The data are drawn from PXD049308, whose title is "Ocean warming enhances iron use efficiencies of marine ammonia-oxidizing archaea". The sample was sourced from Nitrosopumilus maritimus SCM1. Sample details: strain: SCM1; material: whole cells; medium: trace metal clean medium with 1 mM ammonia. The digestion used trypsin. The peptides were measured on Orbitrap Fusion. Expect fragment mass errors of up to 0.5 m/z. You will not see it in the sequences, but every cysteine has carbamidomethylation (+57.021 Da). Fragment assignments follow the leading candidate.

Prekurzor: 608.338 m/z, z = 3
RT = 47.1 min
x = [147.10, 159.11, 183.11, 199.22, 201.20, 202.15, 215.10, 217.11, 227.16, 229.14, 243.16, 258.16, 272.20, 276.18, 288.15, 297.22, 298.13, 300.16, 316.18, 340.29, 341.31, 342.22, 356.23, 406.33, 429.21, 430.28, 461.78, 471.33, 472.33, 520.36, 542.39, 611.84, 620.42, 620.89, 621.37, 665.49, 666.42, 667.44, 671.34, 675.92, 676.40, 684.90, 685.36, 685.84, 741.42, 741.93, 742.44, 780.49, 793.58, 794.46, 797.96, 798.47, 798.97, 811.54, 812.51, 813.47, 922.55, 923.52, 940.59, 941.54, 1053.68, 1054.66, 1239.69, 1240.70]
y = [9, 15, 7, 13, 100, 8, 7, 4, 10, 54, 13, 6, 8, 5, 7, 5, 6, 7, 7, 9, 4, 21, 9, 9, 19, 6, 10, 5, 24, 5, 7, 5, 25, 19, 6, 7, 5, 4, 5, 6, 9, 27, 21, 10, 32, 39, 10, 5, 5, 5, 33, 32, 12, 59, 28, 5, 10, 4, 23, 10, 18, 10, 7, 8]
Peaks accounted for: y1+ = 147.10; y2+ = 276.18; y4+ = 472.33; y7+ = 811.54; y7++ = 406.33; y8+ = 940.59; y9+ = 1053.68; y10+ = 1239.69; y10++ = 620.42; y11++ = 684.90; y12++ = 741.42; y13++ = 797.96; b2+ = 229.14; b3+ = 342.22; y2-H2O+ = 258.16; y7-H2O+ = 793.58; y7-NH3+ = 794.46; y8-H2O+ = 922.55; y8-H2O++ = 461.78; a2+ = 201.20; imm(W) = 159.11; y7+ isotope = 812.51; y8+ isotope = 941.54; y9+ isotope = 1054.66
Ranked matches:
  DLLLEWLEPNKPVEK | confident
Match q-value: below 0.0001 | From protein: DUF4352 domain-containing protein (Nmar_0789, A9A5H4) | Protein's organism: Nitrosopumilus maritimus | Neutral mass: 1821.992 Da | Order not shown by the fragments: D1-L2, P9-K11, P12-V13